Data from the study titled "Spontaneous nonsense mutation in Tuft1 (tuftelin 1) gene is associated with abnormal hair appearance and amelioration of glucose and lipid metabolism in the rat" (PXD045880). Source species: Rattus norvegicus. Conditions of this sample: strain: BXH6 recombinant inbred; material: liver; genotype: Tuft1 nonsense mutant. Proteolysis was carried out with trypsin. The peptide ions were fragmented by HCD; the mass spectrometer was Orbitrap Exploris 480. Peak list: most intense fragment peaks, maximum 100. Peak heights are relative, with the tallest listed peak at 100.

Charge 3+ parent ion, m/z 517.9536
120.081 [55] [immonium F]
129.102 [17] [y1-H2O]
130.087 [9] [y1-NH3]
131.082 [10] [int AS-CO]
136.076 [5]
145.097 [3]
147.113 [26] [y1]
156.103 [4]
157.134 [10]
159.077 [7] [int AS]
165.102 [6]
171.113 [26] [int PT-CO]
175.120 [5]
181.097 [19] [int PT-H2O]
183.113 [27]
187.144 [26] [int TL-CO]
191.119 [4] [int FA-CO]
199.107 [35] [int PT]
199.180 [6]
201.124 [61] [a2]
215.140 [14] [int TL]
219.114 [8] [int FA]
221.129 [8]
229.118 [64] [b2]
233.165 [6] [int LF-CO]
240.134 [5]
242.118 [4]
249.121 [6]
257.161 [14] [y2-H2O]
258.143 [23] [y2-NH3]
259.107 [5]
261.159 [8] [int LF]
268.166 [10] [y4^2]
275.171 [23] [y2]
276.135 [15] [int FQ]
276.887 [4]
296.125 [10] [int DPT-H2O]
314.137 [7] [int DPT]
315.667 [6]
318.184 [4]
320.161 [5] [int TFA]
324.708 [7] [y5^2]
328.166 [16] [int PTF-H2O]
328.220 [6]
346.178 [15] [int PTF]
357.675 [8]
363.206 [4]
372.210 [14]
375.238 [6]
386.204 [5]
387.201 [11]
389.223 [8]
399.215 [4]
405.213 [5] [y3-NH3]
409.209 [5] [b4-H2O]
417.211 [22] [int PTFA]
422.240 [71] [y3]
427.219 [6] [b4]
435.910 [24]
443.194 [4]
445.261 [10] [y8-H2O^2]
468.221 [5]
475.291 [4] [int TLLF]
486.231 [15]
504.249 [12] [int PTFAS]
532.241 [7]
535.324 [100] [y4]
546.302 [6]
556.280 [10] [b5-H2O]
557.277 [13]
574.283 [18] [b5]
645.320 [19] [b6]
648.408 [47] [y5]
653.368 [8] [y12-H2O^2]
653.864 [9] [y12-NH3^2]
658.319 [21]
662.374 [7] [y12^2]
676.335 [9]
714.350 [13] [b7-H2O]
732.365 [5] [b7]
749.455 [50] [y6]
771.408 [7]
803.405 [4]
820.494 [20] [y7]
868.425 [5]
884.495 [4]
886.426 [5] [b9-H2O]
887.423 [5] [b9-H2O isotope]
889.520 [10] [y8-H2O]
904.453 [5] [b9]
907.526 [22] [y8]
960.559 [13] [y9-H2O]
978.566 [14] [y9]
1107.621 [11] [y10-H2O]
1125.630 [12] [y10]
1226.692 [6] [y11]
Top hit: LDPTFASATLLFQK
Confidence in the match: confident
Other possibilities: n/a
Mods: none; Monoisotopic mass: 1550.8344 Da; Precursor mass error: +2.9 ppm; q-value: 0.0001; Source protein: Xanthine dehydrogenase/oxidase (Xdh, P22985); Protein's organism: Rattus norvegicus; Residues whose order the peaks leave open: L1-D2